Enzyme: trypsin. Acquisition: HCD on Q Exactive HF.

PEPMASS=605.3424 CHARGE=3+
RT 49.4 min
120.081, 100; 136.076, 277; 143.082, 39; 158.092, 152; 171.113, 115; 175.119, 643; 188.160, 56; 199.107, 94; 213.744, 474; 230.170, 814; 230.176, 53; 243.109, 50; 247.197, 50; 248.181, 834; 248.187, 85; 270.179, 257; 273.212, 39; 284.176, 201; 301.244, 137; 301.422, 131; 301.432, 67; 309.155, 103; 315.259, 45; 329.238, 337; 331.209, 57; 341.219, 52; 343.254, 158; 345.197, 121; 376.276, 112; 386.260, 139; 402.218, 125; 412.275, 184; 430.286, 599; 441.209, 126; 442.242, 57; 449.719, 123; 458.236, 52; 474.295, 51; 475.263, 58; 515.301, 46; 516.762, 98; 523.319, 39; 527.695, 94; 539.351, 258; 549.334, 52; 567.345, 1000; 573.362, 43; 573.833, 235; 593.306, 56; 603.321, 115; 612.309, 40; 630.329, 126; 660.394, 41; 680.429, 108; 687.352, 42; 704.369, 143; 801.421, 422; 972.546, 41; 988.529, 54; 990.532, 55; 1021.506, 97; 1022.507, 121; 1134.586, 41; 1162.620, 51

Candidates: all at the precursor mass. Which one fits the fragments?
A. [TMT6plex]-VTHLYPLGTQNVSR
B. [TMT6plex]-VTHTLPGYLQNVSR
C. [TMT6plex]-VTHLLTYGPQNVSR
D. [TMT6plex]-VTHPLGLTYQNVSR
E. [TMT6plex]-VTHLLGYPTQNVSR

[TMT6plex]-VTHLLGYPTQNVSR, candidate E. Matched ions (b and y): 10 for A, 7 for B, 10 for C, 8 for D and 12 for E.

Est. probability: 99%
Explained peaks:
- 136.076: imm. Y
- 158.092: y1-NH3+
- 171.113: internal LG
- 175.119: y1+
- 199.107: internal PT
- 230.170: cleaved tag
- 243.109: internal QN
- 284.176: b3++
- 301.244: a1+
- 329.238: b1+
- 412.275: b2-H2O+
- 430.286: b2+
- 441.209: internal PTQN
- 458.236: y4-NH3+
- 475.263: y4+
- 539.351: a3+
- 549.334: b3-H2O+
- 567.345: b3+
- 603.321: y5+
- 680.429: b4+
- 704.369: y6+
- 801.421: y7+
- 1021.506: y9+
- 1022.507: y9+ isotope
- 1134.586: y10+